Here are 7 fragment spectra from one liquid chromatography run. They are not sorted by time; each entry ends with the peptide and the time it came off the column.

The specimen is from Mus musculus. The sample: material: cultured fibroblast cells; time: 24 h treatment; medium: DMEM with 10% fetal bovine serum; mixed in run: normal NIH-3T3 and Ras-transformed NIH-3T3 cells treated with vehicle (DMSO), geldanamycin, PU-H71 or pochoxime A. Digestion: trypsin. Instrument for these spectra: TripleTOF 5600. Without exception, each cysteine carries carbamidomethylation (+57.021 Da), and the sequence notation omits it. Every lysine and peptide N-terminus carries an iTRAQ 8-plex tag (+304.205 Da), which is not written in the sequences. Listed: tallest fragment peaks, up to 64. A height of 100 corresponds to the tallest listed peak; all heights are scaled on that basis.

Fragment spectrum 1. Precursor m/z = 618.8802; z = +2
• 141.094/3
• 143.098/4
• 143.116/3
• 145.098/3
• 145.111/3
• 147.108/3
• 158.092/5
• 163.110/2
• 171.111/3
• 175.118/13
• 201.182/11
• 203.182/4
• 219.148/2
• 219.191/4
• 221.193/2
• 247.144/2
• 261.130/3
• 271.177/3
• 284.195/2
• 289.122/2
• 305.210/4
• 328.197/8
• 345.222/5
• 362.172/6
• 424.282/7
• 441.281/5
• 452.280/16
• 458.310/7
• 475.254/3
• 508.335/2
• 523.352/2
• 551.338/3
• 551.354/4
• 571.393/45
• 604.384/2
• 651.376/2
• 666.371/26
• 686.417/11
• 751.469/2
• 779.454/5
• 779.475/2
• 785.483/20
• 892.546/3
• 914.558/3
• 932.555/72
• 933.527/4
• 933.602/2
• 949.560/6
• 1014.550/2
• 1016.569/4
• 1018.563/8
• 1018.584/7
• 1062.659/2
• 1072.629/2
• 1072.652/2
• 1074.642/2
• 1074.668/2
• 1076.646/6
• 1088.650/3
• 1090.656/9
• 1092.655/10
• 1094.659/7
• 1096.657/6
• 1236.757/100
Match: FVDILGLR
Estimated probability: 0.99
Fragment ions:
• 141.094/3 "unknown"
• 143.098/4 "unknown"
• 143.116/3 "unknown"
• 145.098/3 "unknown"
• 145.111/3 "unknown"
• 147.108/3 "unknown"
• 158.092/5 "y1-17"
• 163.110/2 "unknown"
• 171.111/3 "unknown"
• 175.118/13 "y1"
• 201.182/11 "unknown"
• 203.182/4 "unknown"
• 219.148/2 "unknown"
• 219.191/4 "unknown"
• 221.193/2 "unknown"
• 247.144/2 "unknown"
• 261.130/3 "unknown"
• 271.177/3 "y2-17"
• 284.195/2 "internal ILG"
• 289.122/2 "unknown"
• 305.210/4 "intact tag"
• 328.197/8 "y3-17"
• 345.222/5 "y3"
• 362.172/6 "unknown"
• 424.282/7 "a1"
• 441.281/5 "y4-17"
• 452.280/16 "b1"
• 458.310/7 "y4"
• 475.254/3 "unknown"
• 508.335/2 "unknown"
• 523.352/2 "a2"
• 551.338/3 "unknown"
• 551.354/4 "b2"
• 571.393/45 "y5"
• 604.384/2 "unknown"
• 651.376/2 "unknown"
• 666.371/26 "b3"
• 686.417/11 "y6"
• 751.469/2 "a4"
• 779.454/5 "b4"
• 779.475/2 "unknown"
• 785.483/20 "y7"
• 892.546/3 "b5"
• 914.558/3 "unknown"
• 932.555/72 "unknown"
• 933.527/4 "unknown"
• 933.602/2 "unknown"
• 949.560/6 "b6"
• 1014.550/2 "unknown"
• 1016.569/4 "unknown"
• 1018.563/8 "unknown"
• 1018.584/7 "unknown"
• 1062.659/2 "b7"
• 1072.629/2 "unknown"
• 1072.652/2 "unknown"
• 1074.642/2 "unknown"
• 1074.668/2 "unknown"
• 1076.646/6 "unknown"
• 1088.650/3 "unknown"
• 1090.656/9 "unknown"
• 1092.655/10 "unknown"
• 1094.659/7 "unknown"
• 1096.657/6 "unknown"
• 1236.757/100 "prec"
Retention time: 47.7 min

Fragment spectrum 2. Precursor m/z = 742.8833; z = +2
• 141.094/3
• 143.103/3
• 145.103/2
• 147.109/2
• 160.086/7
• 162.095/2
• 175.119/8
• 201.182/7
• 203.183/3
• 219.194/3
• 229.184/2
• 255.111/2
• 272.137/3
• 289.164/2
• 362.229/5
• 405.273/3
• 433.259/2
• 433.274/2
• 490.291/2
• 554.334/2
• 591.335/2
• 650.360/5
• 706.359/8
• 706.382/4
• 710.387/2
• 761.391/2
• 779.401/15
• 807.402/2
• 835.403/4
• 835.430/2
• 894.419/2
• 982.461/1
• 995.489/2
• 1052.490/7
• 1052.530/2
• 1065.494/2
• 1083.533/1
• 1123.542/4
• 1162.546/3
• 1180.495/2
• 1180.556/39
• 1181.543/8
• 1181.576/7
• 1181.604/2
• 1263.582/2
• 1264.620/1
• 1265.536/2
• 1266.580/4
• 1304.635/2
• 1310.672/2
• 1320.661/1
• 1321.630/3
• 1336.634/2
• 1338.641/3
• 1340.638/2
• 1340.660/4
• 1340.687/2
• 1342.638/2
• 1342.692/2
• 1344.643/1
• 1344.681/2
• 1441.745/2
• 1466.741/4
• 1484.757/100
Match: GAGTDEFTLNR
Estimated probability: 0.99
Fragment ions:
• 141.094/3 "unknown"
• 143.103/3 "unknown"
• 145.103/2 "unknown"
• 147.109/2 "unknown"
• 160.086/7 "unknown"
• 162.095/2 "unknown"
• 175.119/8 "y1"
• 201.182/7 "unknown"
• 203.183/3 "unknown"
• 219.194/3 "unknown"
• 229.184/2 "unknown"
• 255.111/2 "unknown"
• 272.137/3 "y2-17"
• 289.164/2 "y2"
• 362.229/5 "b1"
• 405.273/3 "a2"
• 433.259/2 "unknown"
• 433.274/2 "b2"
• 490.291/2 "b3"
• 554.334/2 "unknown"
• 591.335/2 "b4"
• 650.360/5 "y5"
• 706.359/8 "b5"
• 706.382/4 "unknown"
• 710.387/2 "unknown"
• 761.391/2 "y6-18"
• 779.401/15 "y6"
• 807.402/2 "unknown"
• 835.403/4 "b6"
• 835.430/2 "unknown"
• 894.419/2 "y7"
• 982.461/1 "b7"
• 995.489/2 "y8"
• 1052.490/7 "y9"
• 1052.530/2 "unknown"
• 1065.494/2 "unknown"
• 1083.533/1 "b8"
• 1123.542/4 "y10"
• 1162.546/3 "unknown"
• 1180.495/2 "unknown"
• 1180.556/39 "unknown"
• 1181.543/8 "unknown"
• 1181.576/7 "unknown"
• 1181.604/2 "unknown"
• 1263.582/2 "unknown"
• 1264.620/1 "unknown"
• 1265.536/2 "unknown"
• 1266.580/4 "unknown"
• 1304.635/2 "unknown"
• 1310.672/2 "b10"
• 1320.661/1 "unknown"
• 1321.630/3 "unknown"
• 1336.634/2 "unknown"
• 1338.641/3 "unknown"
• 1340.638/2 "unknown"
• 1340.660/4 "unknown"
• 1340.687/2 "unknown"
• 1342.638/2 "unknown"
• 1342.692/2 "unknown"
• 1344.643/1 "unknown"
• 1344.681/2 "unknown"
• 1441.745/2 "unknown"
• 1466.741/4 "unknown"
• 1484.757/100 "prec"
Retention time: 22.0 min

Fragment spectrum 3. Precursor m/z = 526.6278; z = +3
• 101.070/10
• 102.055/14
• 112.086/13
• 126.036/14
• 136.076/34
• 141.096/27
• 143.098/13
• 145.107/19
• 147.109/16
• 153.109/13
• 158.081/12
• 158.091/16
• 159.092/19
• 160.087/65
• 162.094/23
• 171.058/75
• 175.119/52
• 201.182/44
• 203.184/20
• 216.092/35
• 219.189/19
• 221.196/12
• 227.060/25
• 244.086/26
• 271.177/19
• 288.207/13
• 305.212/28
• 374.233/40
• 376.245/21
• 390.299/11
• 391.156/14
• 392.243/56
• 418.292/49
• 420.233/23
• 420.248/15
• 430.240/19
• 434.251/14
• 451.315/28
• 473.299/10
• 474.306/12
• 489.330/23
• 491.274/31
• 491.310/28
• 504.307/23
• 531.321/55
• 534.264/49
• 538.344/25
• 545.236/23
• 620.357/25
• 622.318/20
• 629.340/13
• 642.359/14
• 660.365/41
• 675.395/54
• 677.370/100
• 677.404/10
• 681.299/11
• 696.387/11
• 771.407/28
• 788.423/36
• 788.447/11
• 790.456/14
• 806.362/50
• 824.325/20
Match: SVEGLQEGSVLR
Estimated probability: 0.99
Fragment ions:
• 101.070/10 "Imm-Q"
• 102.055/14 "Imm-E"
• 112.086/13 "Imm-R-17"
• 126.036/14 "unknown"
• 136.076/34 "unknown"
• 141.096/27 "unknown"
• 143.098/13 "unknown"
• 145.107/19 "unknown"
• 147.109/16 "unknown"
• 153.109/13 "unknown"
• 158.081/12 "unknown"
• 158.091/16 "y1-17"
• 159.092/19 "unknown"
• 160.087/65 "unknown"
• 162.094/23 "unknown"
• 171.058/75 "unknown"
• 175.119/52 "y1"
• 201.182/44 "unknown"
• 203.184/20 "unknown"
• 216.092/35 "unknown"
• 219.189/19 "unknown"
• 221.196/12 "unknown"
• 227.060/25 "unknown"
• 244.086/26 "unknown"
• 271.177/19 "y2-17"
• 288.207/13 "y2"
• 305.212/28 "intact tag"
• 374.233/40 "unknown"
• 376.245/21 "unknown"
• 390.299/11 "unknown"
• 391.156/14 "unknown"
• 392.243/56 "b1"
• 418.292/49 "unknown"
• 420.233/23 "unknown"
• 420.248/15 "unknown"
• 430.240/19 "unknown"
• 434.251/14 "unknown"
• 451.315/28 "unknown"
• 473.299/10 "b2-18"
• 474.306/12 "y4"
• 489.330/23 "unknown"
• 491.274/31 "unknown"
• 491.310/28 "b2"
• 504.307/23 "unknown"
• 531.321/55 "y5"
• 534.264/49 "unknown"
• 538.344/25 "unknown"
• 545.236/23 "unknown"
• 620.357/25 "b3"
• 622.318/20 "unknown"
• 629.340/13 "unknown"
• 642.359/14 "y6-18"
• 660.365/41 "y6"
• 675.395/54 "unknown"
• 677.370/100 "b4"
• 677.404/10 "unknown"
• 681.299/11 "unknown"
• 696.387/11 "unknown"
• 771.407/28 "y7-17"
• 788.423/36 "y7"
• 788.447/11 "unknown"
• 790.456/14 "b5"
• 806.362/50 "unknown"
• 824.325/20 "unknown"
Retention time: 26.4 min

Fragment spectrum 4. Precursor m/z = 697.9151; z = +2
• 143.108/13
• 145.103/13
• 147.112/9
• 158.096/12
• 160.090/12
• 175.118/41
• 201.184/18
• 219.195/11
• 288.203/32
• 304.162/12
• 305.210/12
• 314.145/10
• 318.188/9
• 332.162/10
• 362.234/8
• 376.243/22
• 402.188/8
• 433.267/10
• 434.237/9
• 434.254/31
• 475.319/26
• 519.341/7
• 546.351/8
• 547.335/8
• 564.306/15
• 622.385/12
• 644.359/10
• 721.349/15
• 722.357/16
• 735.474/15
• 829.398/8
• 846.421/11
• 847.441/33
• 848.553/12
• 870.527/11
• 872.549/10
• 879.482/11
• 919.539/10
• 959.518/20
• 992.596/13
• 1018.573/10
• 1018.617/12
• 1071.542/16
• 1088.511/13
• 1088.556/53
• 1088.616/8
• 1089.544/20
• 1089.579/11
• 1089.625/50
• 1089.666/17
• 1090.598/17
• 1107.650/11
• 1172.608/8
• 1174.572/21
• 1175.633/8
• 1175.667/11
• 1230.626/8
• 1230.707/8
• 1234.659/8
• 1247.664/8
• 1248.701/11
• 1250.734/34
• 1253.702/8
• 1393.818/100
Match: GLAVFISDIR
Estimated probability: 0.95
Fragment ions:
• 143.108/13 "unknown"
• 145.103/13 "unknown"
• 147.112/9 "unknown"
• 158.096/12 "unknown"
• 160.090/12 "unknown"
• 175.118/41 "y1"
• 201.184/18 "unknown"
• 219.195/11 "unknown"
• 288.203/32 "y2"
• 304.162/12 "unknown"
• 305.210/12 "unknown"
• 314.145/10 "unknown"
• 318.188/9 "unknown"
• 332.162/10 "unknown"
• 362.234/8 "b1"
• 376.243/22 "unknown"
• 402.188/8 "unknown"
• 433.267/10 "unknown"
• 434.237/9 "unknown"
• 434.254/31 "unknown"
• 475.319/26 "b2"
• 519.341/7 "unknown"
• 546.351/8 "b3"
• 547.335/8 "unknown"
• 564.306/15 "unknown"
• 622.385/12 "unknown"
• 644.359/10 "unknown"
• 721.349/15 "unknown"
• 722.357/16 "unknown"
• 735.474/15 "unknown"
• 829.398/8 "unknown"
• 846.421/11 "unknown"
• 847.441/33 "unknown"
• 848.553/12 "unknown"
• 870.527/11 "unknown"
• 872.549/10 "unknown"
• 879.482/11 "unknown"
• 919.539/10 "unknown"
• 959.518/20 "unknown"
• 992.596/13 "b7"
• 1018.573/10 "unknown"
• 1018.617/12 "unknown"
• 1071.542/16 "unknown"
• 1088.511/13 "unknown"
• 1088.556/53 "unknown"
• 1088.616/8 "unknown"
• 1089.544/20 "unknown"
• 1089.579/11 "unknown"
• 1089.625/50 "b8-18"
• 1089.666/17 "unknown"
• 1090.598/17 "unknown"
• 1107.650/11 "b8"
• 1172.608/8 "unknown"
• 1174.572/21 "unknown"
• 1175.633/8 "unknown"
• 1175.667/11 "unknown"
• 1230.626/8 "unknown"
• 1230.707/8 "unknown"
• 1234.659/8 "unknown"
• 1247.664/8 "unknown"
• 1248.701/11 "unknown"
• 1250.734/34 "unknown"
• 1253.702/8 "unknown"
• 1393.818/100 "unknown"
Retention time: 47.9 min

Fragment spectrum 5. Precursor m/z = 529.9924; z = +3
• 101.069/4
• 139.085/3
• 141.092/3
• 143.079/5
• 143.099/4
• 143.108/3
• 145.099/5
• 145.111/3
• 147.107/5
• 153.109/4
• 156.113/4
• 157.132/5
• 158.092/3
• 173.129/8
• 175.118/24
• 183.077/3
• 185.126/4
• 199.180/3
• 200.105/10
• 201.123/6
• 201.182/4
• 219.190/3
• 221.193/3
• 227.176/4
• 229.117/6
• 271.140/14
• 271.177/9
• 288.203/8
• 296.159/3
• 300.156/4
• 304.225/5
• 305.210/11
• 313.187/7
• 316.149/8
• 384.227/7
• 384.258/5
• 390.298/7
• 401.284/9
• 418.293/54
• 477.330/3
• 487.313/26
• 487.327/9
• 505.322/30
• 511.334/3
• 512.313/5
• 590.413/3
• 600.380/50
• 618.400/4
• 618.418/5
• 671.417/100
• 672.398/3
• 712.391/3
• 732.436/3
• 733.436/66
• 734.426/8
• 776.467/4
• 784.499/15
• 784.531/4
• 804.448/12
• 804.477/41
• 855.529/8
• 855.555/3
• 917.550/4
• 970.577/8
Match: LSIDAIAAQLLR
Estimated probability: 0.99
Fragment ions:
• 101.069/4 "Imm-Q"
• 139.085/3 "unknown"
• 141.092/3 "unknown"
• 143.079/5 "internal AA"
• 143.099/4 "unknown"
• 143.108/3 "unknown"
• 145.099/5 "unknown"
• 145.111/3 "unknown"
• 147.107/5 "unknown"
• 153.109/4 "unknown"
• 156.113/4 "unknown"
• 157.132/5 "internal AI-28"
• 158.092/3 "y1-17"
• 173.129/8 "internal SI-28"
• 175.118/24 "y1"
• 183.077/3 "unknown"
• 185.126/4 "internal AI"
• 199.180/3 "internal LL-28"
• 200.105/10 "unknown"
• 201.123/6 "internal SI"
• 201.182/4 "unknown"
• 219.190/3 "unknown"
• 221.193/3 "unknown"
• 227.176/4 "internal LL"
• 229.117/6 "internal ID"
• 271.140/14 "internal AAQ"
• 271.177/9 "y2-17"
• 288.203/8 "y2"
• 296.159/3 "unknown"
• 300.156/4 "internal IDA"
• 304.225/5 "unknown"
• 305.210/11 "intact tag"
• 313.187/7 "internal AQL"
• 316.149/8 "internal SID"
• 384.227/7 "unknown"
• 384.258/5 "y3-17"
• 390.298/7 "a1"
• 401.284/9 "y3"
• 418.293/54 "b1"
• 477.330/3 "a2"
• 487.313/26 "b2-18"
• 487.327/9 "unknown"
• 505.322/30 "b2"
• 511.334/3 "y4-18"
• 512.313/5 "y4-17"
• 590.413/3 "a3"
• 600.380/50 "y5"
• 618.400/4 "unknown"
• 618.418/5 "b3"
• 671.417/100 "y6"
• 672.398/3 "unknown"
• 712.391/3 "unknown"
• 732.436/3 "unknown"
• 733.436/66 "b4"
• 734.426/8 "unknown"
• 776.467/4 "unknown"
• 784.499/15 "y7"
• 784.531/4 "unknown"
• 804.448/12 "unknown"
• 804.477/41 "b5"
• 855.529/8 "y8"
• 855.555/3 "unknown"
• 917.550/4 "b6"
• 970.577/8 "y9"
Retention time: 52.3 min

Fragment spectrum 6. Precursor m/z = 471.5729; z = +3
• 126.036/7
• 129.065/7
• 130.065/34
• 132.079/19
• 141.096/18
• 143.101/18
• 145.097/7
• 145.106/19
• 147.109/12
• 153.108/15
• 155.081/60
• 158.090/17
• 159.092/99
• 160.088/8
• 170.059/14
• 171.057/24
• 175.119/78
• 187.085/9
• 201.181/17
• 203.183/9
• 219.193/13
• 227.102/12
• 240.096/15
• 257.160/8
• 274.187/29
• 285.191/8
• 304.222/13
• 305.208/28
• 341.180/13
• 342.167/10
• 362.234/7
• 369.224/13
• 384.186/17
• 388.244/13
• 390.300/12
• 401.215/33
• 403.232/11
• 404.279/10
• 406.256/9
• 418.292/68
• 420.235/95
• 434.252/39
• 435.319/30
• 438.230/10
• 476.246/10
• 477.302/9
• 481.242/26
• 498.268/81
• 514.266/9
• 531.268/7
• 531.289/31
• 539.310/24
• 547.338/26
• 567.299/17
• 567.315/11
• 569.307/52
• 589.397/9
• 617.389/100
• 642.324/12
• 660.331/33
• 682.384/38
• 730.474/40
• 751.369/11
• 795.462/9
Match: DFWEQEVR
Estimated probability: 0.99
Fragment ions:
• 126.036/7 "unknown"
• 129.065/7 "unknown"
• 130.065/34 "unknown"
• 132.079/19 "unknown"
• 141.096/18 "unknown"
• 143.101/18 "unknown"
• 145.097/7 "unknown"
• 145.106/19 "unknown"
• 147.109/12 "unknown"
• 153.108/15 "unknown"
• 155.081/60 "unknown"
• 158.090/17 "y1-17"
• 159.092/99 "Imm-W"
• 160.088/8 "unknown"
• 170.059/14 "unknown"
• 171.057/24 "unknown"
• 175.119/78 "y1"
• 187.085/9 "unknown"
• 201.181/17 "unknown"
• 203.183/9 "unknown"
• 219.193/13 "unknown"
• 227.102/12 "unknown"
• 240.096/15 "unknown"
• 257.160/8 "y2-17"
• 274.187/29 "y2"
• 285.191/8 "unknown"
• 304.222/13 "unknown"
• 305.208/28 "unknown"
• 341.180/13 "unknown"
• 342.167/10 "unknown"
• 362.234/7 "unknown"
• 369.224/13 "unknown"
• 384.186/17 "unknown"
• 388.244/13 "unknown"
• 390.300/12 "unknown"
• 401.215/33 "unknown"
• 403.232/11 "y3"
• 404.279/10 "unknown"
• 406.256/9 "unknown"
• 418.292/68 "unknown"
• 420.235/95 "b1"
• 434.252/39 "unknown"
• 435.319/30 "unknown"
• 438.230/10 "unknown"
• 476.246/10 "unknown"
• 477.302/9 "unknown"
• 481.242/26 "unknown"
• 498.268/81 "unknown"
• 514.266/9 "y4-17"
• 531.268/7 "unknown"
• 531.289/31 "y4"
• 539.310/24 "a2"
• 547.338/26 "unknown"
• 567.299/17 "unknown"
• 567.315/11 "b2"
• 569.307/52 "unknown"
• 589.397/9 "unknown"
• 617.389/100 "unknown"
• 642.324/12 "y5-18"
• 660.331/33 "y5"
• 682.384/38 "unknown"
• 730.474/40 "unknown"
• 751.369/11 "unknown"
• 795.462/9 "unknown"
Retention time: 30.4 min

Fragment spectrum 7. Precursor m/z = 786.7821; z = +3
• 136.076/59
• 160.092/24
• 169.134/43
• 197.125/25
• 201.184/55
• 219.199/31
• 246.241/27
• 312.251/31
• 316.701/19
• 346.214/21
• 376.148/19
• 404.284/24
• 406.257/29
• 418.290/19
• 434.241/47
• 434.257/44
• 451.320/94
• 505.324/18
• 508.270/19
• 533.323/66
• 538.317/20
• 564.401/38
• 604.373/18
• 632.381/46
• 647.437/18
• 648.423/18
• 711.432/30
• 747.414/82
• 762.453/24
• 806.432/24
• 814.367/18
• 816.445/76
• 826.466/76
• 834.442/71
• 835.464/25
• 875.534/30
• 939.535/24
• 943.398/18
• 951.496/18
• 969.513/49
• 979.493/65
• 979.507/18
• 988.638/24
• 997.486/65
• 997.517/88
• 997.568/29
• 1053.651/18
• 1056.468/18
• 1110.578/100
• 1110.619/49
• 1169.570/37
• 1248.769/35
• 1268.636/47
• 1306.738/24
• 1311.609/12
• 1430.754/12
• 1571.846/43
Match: EVVDSYLPVILDM(ox)IK
Estimated probability: 0.99
Fragment ions:
• 136.076/59 "Imm-Y"
• 160.092/24 "unknown"
• 169.134/43 "unknown"
• 197.125/25 "unknown"
• 201.184/55 "unknown"
• 219.199/31 "unknown"
• 246.241/27 "unknown"
• 312.251/31 "unknown"
• 316.701/19 "unknown"
• 346.214/21 "unknown"
• 376.148/19 "unknown"
• 404.284/24 "unknown"
• 406.257/29 "a1"
• 418.290/19 "unknown"
• 434.241/47 "unknown"
• 434.257/44 "b1"
• 451.320/94 "y1"
• 505.324/18 "a2"
• 508.270/19 "unknown"
• 533.323/66 "b2"
• 538.317/20 "unknown"
• 564.401/38 "y2"
• 604.373/18 "unknown"
• 632.381/46 "b3"
• 647.437/18 "y3-64"
• 648.423/18 "unknown"
• 711.432/30 "y3"
• 747.414/82 "b4"
• 762.453/24 "unknown"
• 806.432/24 "unknown"
• 814.367/18 "unknown"
• 816.445/76 "b5-18"
• 826.466/76 "y4"
• 834.442/71 "b5"
• 835.464/25 "unknown"
• 875.534/30 "unknown"
• 939.535/24 "y5"
• 943.398/18 "unknown"
• 951.496/18 "unknown"
• 969.513/49 "a6"
• 979.493/65 "unknown"
• 979.507/18 "b6-18"
• 988.638/24 "y6-64"
• 997.486/65 "unknown"
• 997.517/88 "b6"
• 997.568/29 "unknown"
• 1053.651/18 "unknown"
• 1056.468/18 "unknown"
• 1110.578/100 "b7"
• 1110.619/49 "unknown"
• 1169.570/37 "unknown"
• 1248.769/35 "y8"
• 1268.636/47 "unknown"
• 1306.738/24 "b9"
• 1311.609/12 "unknown"
• 1430.754/12 "unknown"
• 1571.846/43 "unknown"
Retention time: 51.3 min